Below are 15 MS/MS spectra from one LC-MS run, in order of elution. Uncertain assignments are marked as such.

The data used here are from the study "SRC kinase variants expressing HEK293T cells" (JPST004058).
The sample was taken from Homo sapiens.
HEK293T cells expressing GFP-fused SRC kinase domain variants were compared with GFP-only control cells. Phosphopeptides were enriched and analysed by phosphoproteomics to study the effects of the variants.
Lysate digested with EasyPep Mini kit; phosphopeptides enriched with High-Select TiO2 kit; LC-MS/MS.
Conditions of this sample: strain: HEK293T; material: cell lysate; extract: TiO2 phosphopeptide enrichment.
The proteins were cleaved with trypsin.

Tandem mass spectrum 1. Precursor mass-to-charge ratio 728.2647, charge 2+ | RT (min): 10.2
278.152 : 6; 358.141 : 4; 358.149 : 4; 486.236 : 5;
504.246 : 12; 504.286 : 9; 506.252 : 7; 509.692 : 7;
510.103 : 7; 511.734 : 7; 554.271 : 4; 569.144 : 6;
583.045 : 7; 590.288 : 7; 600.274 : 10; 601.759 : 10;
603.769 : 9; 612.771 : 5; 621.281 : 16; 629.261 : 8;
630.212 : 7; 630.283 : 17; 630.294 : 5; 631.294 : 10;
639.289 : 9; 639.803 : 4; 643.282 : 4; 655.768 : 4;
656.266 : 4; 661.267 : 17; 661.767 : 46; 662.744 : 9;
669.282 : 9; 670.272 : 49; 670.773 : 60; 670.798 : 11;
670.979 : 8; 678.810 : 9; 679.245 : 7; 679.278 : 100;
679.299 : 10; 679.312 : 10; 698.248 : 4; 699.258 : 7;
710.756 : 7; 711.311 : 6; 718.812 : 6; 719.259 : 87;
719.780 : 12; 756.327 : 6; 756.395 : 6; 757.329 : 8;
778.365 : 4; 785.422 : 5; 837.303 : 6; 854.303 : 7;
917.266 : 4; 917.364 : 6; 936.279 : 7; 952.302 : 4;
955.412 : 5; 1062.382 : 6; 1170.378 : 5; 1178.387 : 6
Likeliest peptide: ERSS(+79.97)SASS(+79.97)PEMK
How sure: 25%
Also possible: ERS(+79.97)SSASS(+79.97)PEMK (confidence 15%); ERSSS(+79.97)ASS(+79.97)PEMK (confidence 15%); ERSS(+79.97)SAS(+79.97)SPEMK (confidence 10%); something unlisted (confidence 35%)
The site of the modification is ambiguous.
Measured neutral mass: 1454.515 Da
Fragment matches (first sequence):
y_2 278.152
PEM internal 358.141
y_4-H2O 486.236
y_4 504.246
b_6-H3PO4 600.274
parent-H3PO4 2+ 679.278
b_6 698.248
parent-H2O 2+ 719.259
b_8-H3PO4 854.303
y_10 1170.378
b_10 1178.387

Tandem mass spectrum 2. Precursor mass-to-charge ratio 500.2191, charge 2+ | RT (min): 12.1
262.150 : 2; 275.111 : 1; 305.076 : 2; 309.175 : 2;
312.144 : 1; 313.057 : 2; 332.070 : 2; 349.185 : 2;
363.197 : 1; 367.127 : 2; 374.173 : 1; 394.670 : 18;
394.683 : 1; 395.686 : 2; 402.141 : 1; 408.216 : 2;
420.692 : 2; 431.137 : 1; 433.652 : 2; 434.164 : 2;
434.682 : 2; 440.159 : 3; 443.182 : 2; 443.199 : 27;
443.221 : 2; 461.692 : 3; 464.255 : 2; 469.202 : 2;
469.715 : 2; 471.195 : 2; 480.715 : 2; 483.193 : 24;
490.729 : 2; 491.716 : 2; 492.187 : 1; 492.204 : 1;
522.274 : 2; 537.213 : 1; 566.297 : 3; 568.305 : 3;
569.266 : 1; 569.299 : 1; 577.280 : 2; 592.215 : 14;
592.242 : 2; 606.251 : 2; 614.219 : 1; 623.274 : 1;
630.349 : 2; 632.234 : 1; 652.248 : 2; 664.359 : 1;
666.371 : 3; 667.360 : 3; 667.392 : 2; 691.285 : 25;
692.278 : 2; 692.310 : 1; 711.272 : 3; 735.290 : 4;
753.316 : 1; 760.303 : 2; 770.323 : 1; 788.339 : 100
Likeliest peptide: NPPVY(+79.97)SSR
How sure: 99%
Also possible: n/a
Elemental formula: C40H63N12O16P
Mass error: +1.4 ppm
Intensity explained: 62%
Bond coverage: 6 of 7
Measured neutral mass: 998.424 Da
Fragment matches:
y_2 262.150
y_3 349.185
y_6 2+ 394.670
y_7-NH3 2+ 434.682
PVY(+79.97) internal 440.159
y_7 2+ 443.199
PPVY(+79.97) internal 537.213
y_4 592.215
y_5 691.285
y_6-H2O 770.323
y_6 788.339

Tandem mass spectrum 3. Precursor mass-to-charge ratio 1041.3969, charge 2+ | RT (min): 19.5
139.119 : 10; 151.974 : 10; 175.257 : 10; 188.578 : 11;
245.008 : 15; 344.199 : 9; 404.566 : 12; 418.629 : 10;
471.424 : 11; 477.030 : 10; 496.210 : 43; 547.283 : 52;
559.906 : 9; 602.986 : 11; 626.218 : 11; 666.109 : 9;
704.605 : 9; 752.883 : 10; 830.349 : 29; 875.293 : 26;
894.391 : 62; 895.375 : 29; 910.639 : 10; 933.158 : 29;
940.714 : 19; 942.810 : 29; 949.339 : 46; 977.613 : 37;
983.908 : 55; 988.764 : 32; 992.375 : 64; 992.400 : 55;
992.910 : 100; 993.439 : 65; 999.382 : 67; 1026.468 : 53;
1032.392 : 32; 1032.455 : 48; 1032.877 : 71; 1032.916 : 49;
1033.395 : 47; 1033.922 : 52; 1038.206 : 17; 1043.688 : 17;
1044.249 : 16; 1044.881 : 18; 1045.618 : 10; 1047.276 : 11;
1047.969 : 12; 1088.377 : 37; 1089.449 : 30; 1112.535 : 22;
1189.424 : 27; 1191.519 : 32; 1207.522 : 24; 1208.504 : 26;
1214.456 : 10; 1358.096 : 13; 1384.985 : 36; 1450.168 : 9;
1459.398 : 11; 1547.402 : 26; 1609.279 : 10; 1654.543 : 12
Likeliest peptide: S(+79.97)HSPSSPDPDTPS(+79.97)PVGDSR
How sure: 25%
Also possible: S(+79.97)HSPSSPDPDT(+79.97)PSPVGDSR (confidence 15%); S(+79.97)HSPSSPDPDTPSPVGDS(+79.97)R (confidence 5%); something unlisted (confidence 55%)
The site of the modification is ambiguous.
Measured neutral mass: 2080.779 Da
Fragment matches (first sequence):
b_8 875.293
parent-H3PO4 2+ 992.400
parent-H3PO4 2+ isotope 992.910
parent-H2O 2+ 1032.392
parent-NH3 2+ 1032.877
y_11 1207.522

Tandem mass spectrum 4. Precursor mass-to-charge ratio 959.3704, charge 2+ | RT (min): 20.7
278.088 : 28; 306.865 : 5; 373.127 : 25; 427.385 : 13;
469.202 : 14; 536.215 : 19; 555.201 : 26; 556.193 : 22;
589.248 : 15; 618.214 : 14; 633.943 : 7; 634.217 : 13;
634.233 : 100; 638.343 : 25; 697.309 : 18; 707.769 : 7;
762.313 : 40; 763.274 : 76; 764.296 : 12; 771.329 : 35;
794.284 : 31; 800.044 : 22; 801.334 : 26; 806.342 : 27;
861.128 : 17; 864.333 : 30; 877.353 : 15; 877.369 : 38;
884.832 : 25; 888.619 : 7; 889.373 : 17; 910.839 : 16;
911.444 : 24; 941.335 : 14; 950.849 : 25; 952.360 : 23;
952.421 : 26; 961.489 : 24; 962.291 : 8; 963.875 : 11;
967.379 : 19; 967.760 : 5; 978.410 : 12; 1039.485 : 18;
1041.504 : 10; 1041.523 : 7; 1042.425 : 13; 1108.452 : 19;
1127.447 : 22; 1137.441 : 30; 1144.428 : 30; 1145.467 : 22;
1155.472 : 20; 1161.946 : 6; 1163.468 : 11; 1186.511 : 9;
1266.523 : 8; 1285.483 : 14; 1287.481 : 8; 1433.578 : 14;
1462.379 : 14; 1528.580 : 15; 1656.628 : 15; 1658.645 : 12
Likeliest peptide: T(+79.97)AENATSGETLEENEAGD
How sure: 40%
Also possible: TAENATS(+79.97)GETLEENEAGD (confidence 30%); TAENAT(+79.97)SGETLEENEAGD (confidence 20%)
The site of the modification is ambiguous.
Measured neutral mass: 1916.726 Da
Fragment matches (first sequence):
b_5-H3PO4 469.202
y_6 634.233
y_7 763.274
b_8-H2O 794.284
b_9 941.335
parent-NH3 2+ 950.849
b_11-H2O 1137.441
y_11-H2O 1145.467
b_11 1155.472
y_11 1163.468
b_12-H3PO4 1186.511
b_15 1656.628

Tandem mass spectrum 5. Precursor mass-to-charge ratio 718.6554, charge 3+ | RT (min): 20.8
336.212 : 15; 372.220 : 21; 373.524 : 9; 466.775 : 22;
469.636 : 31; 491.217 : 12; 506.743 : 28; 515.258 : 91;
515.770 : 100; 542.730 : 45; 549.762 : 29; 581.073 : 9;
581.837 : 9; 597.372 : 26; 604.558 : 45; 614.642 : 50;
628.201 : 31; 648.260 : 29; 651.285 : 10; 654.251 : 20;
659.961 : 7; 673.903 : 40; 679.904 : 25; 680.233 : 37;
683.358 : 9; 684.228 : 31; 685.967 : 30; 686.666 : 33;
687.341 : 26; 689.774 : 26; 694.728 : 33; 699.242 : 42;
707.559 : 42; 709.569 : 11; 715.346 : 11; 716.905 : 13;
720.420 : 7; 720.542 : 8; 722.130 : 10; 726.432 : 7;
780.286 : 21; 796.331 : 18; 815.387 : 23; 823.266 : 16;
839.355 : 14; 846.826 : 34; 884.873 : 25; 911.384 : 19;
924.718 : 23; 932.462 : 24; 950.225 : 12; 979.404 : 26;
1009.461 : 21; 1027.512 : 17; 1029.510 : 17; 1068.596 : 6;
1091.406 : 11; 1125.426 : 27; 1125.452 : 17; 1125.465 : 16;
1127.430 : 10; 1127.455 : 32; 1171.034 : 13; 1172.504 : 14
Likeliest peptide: KQS(+79.97)TEGDALDPPAS(+79.97)PKPAGK
How sure: 70%
Also possible: KQST(+79.97)EGDALDPPAS(+79.97)PKPAGK (confidence 20%)
The site of the modification is ambiguous.
Measured neutral mass: 2152.944 Da
Fragment matches (first sequence):
y_4 372.220
y_10-NH3 2+ 506.743
y_10 2+ 515.258
y_6 597.372
b_12-H2O 2+ 651.285
b_5 654.251
y_16 2+ 815.387
y_9 932.462
y_10 1029.510
b_10 1125.452

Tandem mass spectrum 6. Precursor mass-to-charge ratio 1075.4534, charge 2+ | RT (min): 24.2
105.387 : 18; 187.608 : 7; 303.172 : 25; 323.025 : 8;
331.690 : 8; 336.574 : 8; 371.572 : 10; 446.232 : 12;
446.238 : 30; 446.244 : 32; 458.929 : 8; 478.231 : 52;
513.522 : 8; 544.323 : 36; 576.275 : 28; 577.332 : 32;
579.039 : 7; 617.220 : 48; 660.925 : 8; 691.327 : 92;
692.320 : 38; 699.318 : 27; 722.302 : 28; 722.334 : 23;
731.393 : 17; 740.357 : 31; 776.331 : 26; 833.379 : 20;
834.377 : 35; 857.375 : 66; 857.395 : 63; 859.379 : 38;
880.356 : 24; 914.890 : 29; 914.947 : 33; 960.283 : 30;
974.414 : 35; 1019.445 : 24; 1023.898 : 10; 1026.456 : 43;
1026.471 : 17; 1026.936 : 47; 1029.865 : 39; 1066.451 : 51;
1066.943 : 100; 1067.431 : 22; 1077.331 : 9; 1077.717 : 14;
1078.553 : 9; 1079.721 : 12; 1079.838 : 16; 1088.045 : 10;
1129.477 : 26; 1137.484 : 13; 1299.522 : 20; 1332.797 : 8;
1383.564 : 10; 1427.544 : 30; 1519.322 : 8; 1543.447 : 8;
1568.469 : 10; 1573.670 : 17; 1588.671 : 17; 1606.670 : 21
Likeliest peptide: TAFGTSSAQTDS(+79.97)PQGGMPSSR
How sure: 85%
Also possible: something unlisted (confidence 15%)
Elemental formula: C83H133N26O37PS
Mass error: +6.5 ppm
Intensity explained: 30%
Bond coverage: 5 of 20
Measured neutral mass: 2148.892 Da
Fragment matches:
y_4 446.238
b_5 478.231
y_7 691.327
b_9-H2O 833.379
b_9-NH3 834.377
parent-H3PO4 2+ 1026.456
parent-H2O 2+ 1066.451
parent-NH3 2+ 1066.943
y_12 1299.522
y_13 1427.544
b_17-H3PO4 1606.670

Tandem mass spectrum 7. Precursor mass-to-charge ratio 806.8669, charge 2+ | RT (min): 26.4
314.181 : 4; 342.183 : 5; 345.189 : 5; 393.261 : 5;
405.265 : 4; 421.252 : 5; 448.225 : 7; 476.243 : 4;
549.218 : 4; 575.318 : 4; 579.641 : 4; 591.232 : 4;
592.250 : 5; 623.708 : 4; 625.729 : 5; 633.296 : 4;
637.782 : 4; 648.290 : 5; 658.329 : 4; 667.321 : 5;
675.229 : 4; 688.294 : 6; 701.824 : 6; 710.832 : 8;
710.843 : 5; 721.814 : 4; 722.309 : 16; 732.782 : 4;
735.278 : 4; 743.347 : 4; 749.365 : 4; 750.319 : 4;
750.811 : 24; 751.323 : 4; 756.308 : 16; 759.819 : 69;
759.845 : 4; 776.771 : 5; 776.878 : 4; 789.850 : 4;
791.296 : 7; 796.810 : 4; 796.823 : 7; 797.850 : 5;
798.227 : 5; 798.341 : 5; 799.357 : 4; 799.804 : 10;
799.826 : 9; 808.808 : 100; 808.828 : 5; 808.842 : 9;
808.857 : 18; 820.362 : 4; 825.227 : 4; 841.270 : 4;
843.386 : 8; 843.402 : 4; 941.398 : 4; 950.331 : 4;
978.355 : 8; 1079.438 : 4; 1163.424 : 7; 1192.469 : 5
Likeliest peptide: LGHILEY(+79.97)NTETDK
How sure: 80%
Also possible: LGHILEYNT(+79.97)ETDK (confidence 5%); LGHILEYNTET(+79.97)DK (confidence 5%)
The site of the modification is ambiguous.
Measured neutral mass: 1611.719 Da
Fragment matches (first sequence):
a_4 393.261
b_4 421.252
y_11 2+ 721.814
y_12 2+ 750.319
parent-H2O 2+ 797.850
parent-NH3 2+ 798.341
y_7 950.331
y_9 1192.469

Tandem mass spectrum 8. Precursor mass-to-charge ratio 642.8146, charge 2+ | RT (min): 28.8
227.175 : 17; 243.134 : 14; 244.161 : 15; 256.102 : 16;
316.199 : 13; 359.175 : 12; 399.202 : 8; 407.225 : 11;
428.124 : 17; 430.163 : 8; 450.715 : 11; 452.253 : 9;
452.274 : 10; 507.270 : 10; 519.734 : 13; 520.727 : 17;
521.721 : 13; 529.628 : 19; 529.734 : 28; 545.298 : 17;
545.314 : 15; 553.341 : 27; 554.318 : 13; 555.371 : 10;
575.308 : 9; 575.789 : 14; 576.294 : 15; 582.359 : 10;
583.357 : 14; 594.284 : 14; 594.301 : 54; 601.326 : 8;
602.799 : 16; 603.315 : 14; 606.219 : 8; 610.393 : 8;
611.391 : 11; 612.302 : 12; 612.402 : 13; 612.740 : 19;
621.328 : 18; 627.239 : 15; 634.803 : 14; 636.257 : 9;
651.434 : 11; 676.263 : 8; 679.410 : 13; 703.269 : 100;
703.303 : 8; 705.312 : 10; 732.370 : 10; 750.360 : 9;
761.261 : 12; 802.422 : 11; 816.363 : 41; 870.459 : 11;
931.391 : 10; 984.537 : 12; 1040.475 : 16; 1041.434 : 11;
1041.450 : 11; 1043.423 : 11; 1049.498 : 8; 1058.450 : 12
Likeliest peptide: LLQNLPY(+79.97)SEK
How sure: 90%
Also possible: n/a
Elemental formula: C55H90N13O20P
Mass error: -1.3 ppm
Intensity explained: 29%
Bond coverage: 4 of 9
Measured neutral mass: 1283.615 Da
Fragment matches:
b_2 227.175
PY(+79.97)S internal 428.124
b_4-NH3 452.253
y_8-H2O 2+ 520.727
y_8 2+ 529.734
b_5 582.359
y_4 606.219
b_6 679.410
y_5 703.269
y_6 816.363
y_8-NH3 1041.434
y_8 1058.450

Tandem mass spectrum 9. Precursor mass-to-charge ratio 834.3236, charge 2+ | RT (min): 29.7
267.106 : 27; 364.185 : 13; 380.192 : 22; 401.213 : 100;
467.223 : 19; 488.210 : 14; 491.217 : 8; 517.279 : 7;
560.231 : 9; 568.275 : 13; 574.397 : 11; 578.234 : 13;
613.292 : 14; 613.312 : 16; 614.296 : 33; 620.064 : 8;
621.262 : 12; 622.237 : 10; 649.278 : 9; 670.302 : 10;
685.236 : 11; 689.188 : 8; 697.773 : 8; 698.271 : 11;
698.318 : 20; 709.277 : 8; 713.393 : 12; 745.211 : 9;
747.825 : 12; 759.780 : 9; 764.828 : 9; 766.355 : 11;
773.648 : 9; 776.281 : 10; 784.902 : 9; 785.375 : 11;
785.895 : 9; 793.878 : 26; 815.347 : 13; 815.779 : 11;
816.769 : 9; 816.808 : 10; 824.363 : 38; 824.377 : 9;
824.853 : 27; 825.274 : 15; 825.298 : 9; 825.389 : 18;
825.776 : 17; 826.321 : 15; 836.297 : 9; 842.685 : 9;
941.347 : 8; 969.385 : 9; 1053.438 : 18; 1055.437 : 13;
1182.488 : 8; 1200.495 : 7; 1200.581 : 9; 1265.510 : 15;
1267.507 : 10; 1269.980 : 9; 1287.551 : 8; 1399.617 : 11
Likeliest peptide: WSNS(+79.97)GMYLASGGDDK
How sure: 55%
Also possible: WSNSGMY(+79.97)LASGGDDK (confidence 20%); WS(+79.97)NSGMYLASGGDDK (confidence 10%); WSNSGMYLAS(+79.97)GGDDK (confidence 5%)
The site of the modification is ambiguous.
Measured neutral mass: 1666.633 Da
Fragment matches (first sequence):
y_5 491.217
y_6-H2O 560.231
y_6 578.234
y_7 649.278
y_13 2+ 697.773
y_13 2+ isotope 698.271
y_12-H3PO4 1182.488

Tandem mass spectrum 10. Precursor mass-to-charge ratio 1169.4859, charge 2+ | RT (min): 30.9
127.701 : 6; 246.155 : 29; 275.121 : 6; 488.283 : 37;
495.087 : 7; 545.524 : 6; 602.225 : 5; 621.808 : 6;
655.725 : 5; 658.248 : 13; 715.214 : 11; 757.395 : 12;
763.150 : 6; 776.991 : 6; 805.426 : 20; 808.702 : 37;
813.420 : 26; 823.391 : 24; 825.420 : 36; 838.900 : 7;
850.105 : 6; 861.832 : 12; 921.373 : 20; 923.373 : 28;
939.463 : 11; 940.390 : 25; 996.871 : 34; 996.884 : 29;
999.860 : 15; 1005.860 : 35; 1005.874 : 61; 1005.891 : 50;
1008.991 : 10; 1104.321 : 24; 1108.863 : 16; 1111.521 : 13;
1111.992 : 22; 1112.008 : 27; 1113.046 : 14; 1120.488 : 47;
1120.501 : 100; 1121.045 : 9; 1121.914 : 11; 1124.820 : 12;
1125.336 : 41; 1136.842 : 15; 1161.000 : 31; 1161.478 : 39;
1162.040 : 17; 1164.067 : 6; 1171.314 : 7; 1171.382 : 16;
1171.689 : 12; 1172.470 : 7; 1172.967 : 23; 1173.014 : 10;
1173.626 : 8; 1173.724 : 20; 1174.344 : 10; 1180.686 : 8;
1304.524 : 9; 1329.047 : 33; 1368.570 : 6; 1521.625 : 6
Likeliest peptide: DTTVISHS(+79.97)PNTSY(+79.97)DTALEAR
How sure: 25%
Also possible: DTTVIS(+79.97)HSPNTSY(+79.97)DTALEAR (confidence 10%); DTTVISHS(+79.97)PNTS(+79.97)YDTALEAR (confidence 5%); DTT(+79.97)VISHSPNTSY(+79.97)DTALEAR (confidence 5%); something unlisted (confidence 55%)
The site of the modification is ambiguous.
Measured neutral mass: 2336.957 Da
Fragment matches (first sequence):
y_2 246.155
y_4 488.283
y_7-H2O 757.395
b_8-H3PO4 823.391
b_8 921.373
y_19 2+ 1111.992
parent-H3PO4 2+ 1120.501

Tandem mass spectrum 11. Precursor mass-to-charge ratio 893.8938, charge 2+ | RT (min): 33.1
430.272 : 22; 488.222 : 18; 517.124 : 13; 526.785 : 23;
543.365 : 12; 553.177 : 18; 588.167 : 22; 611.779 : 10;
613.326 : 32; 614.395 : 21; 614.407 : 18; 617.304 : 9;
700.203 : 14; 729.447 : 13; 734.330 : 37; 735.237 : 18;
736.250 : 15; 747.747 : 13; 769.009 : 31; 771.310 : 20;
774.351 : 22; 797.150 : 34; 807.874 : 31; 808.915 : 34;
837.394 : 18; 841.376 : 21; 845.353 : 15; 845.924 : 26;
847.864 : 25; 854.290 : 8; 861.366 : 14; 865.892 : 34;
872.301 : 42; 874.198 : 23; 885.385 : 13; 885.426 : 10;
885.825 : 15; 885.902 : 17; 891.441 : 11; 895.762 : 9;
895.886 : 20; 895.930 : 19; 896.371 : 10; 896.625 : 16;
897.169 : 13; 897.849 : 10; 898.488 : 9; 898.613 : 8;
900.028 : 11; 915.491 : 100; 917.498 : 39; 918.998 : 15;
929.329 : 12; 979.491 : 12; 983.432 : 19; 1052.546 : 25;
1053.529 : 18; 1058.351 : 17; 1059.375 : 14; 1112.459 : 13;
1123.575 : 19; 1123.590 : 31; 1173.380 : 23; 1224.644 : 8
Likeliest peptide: GDFY(+79.97)TAHGEDALLAAR
How sure: 99%
Also possible: n/a
Elemental formula: C75H112N21O28P
Mass error: +0.4 ppm
Intensity explained: 38%
Bond coverage: 12 of 15
Measured neutral mass: 1785.773 Da
Fragment matches:
y_4 430.272
y_10 2+ 526.785
y_5 543.365
Y(+79.97)TAH internal 553.177
y_6 614.395
y_13 2+ 734.330
b_6 735.237
b_14 2+ 771.310
y_14 2+ 807.874
b_7-H2O 854.290
b_7 872.301
parent-NH3 2+ 885.385
y_9 915.491
b_8 929.329
y_10 1052.546
b_9 1058.351
y_11 1123.590
b_10 1173.380
y_12 1224.644

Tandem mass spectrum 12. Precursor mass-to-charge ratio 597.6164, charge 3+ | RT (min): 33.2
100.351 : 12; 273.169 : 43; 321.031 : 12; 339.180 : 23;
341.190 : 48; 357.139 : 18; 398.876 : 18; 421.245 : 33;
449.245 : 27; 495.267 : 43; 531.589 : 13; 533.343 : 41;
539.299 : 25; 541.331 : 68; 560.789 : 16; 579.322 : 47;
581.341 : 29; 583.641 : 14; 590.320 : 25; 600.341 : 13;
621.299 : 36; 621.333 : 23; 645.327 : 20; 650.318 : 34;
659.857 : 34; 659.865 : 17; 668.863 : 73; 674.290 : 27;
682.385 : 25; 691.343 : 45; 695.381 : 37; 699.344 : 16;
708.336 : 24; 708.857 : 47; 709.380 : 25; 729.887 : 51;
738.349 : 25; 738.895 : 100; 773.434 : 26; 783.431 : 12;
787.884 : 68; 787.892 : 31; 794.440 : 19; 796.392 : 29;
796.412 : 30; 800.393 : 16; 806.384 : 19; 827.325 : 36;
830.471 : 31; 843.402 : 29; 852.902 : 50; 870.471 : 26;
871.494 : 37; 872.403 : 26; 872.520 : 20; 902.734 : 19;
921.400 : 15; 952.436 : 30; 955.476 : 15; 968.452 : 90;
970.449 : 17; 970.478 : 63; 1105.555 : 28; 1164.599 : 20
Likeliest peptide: SESAPTLHPYSPLS(+79.97)PK
How sure: 60%
Also possible: SESAPTLHPYS(+79.97)PLSPK (confidence 30%)
The site of the modification is ambiguous.
Measured neutral mass: 1789.827 Da
Fragment matches (first sequence):
b_4-H2O 357.139
y_5 621.299
y_12-H3PO4 2+ 659.865
y_13-H3PO4 2+ 695.381
y_6 708.336
y_12 2+ 708.857
y_14-H3PO4 2+ 738.895
y_7-H3PO4 773.434
y_14 2+ 787.884
y_15-H2O 2+ 843.402
y_8-H3PO4 870.471
y_8 968.452

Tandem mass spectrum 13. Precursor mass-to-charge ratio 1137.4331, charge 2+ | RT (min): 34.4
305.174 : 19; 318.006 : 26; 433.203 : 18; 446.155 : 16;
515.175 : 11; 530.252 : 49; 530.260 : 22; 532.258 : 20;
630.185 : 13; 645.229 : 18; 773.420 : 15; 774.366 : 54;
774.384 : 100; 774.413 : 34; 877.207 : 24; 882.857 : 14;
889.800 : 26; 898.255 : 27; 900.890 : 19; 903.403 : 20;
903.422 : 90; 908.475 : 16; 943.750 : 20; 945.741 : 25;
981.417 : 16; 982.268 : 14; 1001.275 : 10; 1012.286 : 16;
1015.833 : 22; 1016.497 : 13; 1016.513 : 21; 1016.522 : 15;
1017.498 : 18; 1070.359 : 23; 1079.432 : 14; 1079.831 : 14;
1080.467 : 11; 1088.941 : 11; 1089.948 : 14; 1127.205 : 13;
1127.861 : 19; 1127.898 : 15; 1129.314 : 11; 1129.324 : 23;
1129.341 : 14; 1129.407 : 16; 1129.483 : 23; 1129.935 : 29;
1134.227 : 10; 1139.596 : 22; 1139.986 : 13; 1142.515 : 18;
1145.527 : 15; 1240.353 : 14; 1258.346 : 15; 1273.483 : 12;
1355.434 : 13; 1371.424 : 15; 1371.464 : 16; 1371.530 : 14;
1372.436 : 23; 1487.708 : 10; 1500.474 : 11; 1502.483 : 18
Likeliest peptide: EDNSS(+79.97)EEEEEIEPFPEER
How sure: 75%
Also possible: EDNS(+79.97)SEEEEEIEPFPEER (confidence 15%)
The site of the modification is ambiguous.
Measured neutral mass: 2272.852 Da
Fragment matches (first sequence):
y_3 433.203
b_4 446.155
b_5-H3PO4 515.175
y_4 530.260
y_6 774.384
y_7 903.422
b_8-H2O 982.268
y_8 1016.513
b_9 1129.324
y_9 1145.527
b_10-H2O 1240.353
b_10 1258.346
b_11-H3PO4 1273.483
b_11 1371.464
b_12 1500.474

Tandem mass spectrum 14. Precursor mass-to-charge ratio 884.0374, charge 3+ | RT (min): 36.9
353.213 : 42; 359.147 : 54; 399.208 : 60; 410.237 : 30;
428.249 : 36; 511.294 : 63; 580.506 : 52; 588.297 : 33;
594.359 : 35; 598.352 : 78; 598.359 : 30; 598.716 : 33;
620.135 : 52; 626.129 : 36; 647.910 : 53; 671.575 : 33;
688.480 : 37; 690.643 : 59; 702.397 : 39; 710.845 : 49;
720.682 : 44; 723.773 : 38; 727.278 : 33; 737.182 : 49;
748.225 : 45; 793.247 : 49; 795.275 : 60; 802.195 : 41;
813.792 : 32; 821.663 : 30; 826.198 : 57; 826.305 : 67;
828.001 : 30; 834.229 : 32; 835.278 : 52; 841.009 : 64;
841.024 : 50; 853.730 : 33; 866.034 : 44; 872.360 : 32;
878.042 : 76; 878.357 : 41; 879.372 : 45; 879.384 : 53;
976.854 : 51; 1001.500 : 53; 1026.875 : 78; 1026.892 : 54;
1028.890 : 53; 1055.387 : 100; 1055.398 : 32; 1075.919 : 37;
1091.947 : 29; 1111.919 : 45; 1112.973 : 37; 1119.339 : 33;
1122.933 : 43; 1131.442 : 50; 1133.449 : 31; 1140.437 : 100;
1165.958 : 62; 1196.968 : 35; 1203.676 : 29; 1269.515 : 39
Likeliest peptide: IGSLGLGTGEDDDY(+79.97)VDDFNSTSHR
How sure: 85%
Also possible: something unlisted (confidence 15%)
Elemental formula: C107H161N30O47P
Mass error: +1.3 ppm
Intensity explained: 24%
Bond coverage: 6 of 23
Measured neutral mass: 2649.090 Da
Fragment matches:
b_4-H2O 353.213
y_3 399.208
b_5-H2O 410.237
b_5 428.249
b_7 598.359
parent-H2O 3+ 878.042
parent-NH3 3+ 878.357
y_17 2+ 1026.875
y_18 2+ 1055.387
y_19 2+ 1111.919
y_20-H2O 2+ 1131.442
y_20 2+ 1140.437
y_21 2+ 1196.968

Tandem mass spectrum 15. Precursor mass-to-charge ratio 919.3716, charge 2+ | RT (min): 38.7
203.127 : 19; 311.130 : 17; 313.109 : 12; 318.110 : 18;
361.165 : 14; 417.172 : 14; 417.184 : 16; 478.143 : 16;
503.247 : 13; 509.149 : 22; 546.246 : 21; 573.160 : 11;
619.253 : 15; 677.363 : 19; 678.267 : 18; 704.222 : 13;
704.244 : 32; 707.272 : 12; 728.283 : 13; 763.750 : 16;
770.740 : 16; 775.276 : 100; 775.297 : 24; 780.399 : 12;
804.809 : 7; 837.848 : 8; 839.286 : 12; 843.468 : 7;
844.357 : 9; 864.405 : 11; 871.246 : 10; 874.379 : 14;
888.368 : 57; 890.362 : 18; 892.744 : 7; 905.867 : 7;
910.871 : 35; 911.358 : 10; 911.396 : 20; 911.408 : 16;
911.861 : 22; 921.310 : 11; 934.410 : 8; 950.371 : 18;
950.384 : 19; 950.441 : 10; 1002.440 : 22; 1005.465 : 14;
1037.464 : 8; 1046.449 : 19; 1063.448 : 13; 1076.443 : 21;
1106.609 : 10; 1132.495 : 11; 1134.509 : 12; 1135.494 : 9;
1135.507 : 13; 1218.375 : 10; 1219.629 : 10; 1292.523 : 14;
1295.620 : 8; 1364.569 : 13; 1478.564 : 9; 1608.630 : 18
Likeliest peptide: MVEDAC(+57.02)MLLADY(+79.97)NGR
How sure: 90%
Also possible: n/a
Elemental formula: C72H117N20O28PS3
Mass error: +2.2 ppm
Intensity explained: 30%
Bond coverage: 6 of 14
Measured neutral mass: 1836.729 Da
Fragment matches:
DAC(+57.02)M internal 478.143
y_5 704.244
y_6 775.276
y_7 888.368
parent-NH3 2+ 910.871
b_8 950.384
y_9 1132.495
b_10 1134.509
b_10 isotope 1135.507
y_10 1292.523
y_12 1478.564